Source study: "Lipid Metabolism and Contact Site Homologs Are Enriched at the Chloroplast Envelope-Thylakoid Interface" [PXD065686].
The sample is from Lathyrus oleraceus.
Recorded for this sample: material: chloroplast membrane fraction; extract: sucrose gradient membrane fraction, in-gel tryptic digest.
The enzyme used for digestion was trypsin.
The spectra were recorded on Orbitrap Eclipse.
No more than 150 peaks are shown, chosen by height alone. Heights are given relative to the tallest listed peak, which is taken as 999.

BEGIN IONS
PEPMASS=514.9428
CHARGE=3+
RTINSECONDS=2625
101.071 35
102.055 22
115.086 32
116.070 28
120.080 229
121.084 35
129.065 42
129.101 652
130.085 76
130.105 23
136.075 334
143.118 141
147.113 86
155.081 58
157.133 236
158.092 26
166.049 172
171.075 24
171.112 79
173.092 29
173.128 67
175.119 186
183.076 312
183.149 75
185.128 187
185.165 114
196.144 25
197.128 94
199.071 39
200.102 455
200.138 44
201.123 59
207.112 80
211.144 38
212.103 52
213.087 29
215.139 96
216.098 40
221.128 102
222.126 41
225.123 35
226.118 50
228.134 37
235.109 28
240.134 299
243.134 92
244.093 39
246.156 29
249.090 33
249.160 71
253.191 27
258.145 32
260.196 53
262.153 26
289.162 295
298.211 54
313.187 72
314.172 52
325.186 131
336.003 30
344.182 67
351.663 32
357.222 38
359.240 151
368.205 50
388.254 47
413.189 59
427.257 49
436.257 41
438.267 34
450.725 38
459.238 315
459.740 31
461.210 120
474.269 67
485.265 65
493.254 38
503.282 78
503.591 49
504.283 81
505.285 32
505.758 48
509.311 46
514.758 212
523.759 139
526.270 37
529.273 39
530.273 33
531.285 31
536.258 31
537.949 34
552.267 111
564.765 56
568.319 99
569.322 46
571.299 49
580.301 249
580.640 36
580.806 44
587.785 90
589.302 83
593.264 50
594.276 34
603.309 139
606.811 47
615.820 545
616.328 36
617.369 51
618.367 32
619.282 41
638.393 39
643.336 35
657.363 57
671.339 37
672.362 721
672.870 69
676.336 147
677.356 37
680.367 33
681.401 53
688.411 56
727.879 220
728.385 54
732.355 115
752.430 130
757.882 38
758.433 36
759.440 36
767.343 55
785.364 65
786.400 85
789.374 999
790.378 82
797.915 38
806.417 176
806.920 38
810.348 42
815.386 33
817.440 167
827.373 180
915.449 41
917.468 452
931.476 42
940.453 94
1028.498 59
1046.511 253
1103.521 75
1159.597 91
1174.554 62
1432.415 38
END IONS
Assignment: AQLALQ[Deamidated]KGEEDLAR
Confidence in the match: 0.99
Matched intensity: 47%; Bonds covered: 12 of 13; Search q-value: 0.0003; Source protein: Membrane-associated protein VIPP1, chloroplastic (VIPP1, Q03943); Residues: 135-148; Neutral mass: 1541.807 Da; Order taken from the database: A1-Q2
Fragment ions:
mz,ion
101.071,imm(Q)
102.055,imm(E)
157.133,LA-CO internal
158.092,y1-NH3
175.119,y1
183.076,b2-NH3
185.128,LA internal
200.102,b2
215.139,LQ[Deamidated]-CO internal
243.134,LQ[Deamidated] internal
246.156,y2
258.145,Q[Deamidated]K internal
298.211,LAL internal
313.187,b3
314.172,ALQ[Deamidated] internal
359.240,y3
427.257,LALQ[Deamidated] internal
450.725,y8-NH3++
459.238,y8++
459.740,y8++ 13C
474.269,y4
523.759,y9++
526.270,b10-H2O++
571.299,y10-H2O++
580.301,y10++
580.806,y10++ 13C
603.309,y5
606.811,y11-H2O++
615.820,y11++
672.362,y12++
672.870,y12++ 13C
676.336,b13-NH3++
727.879,y13-NH3++
728.385,y13-NH3++ 13C
732.355,y6
789.374,y7
790.378,y7 13C
917.468,y8
1028.498,y9-H2O
1046.511,y9
1159.597,y10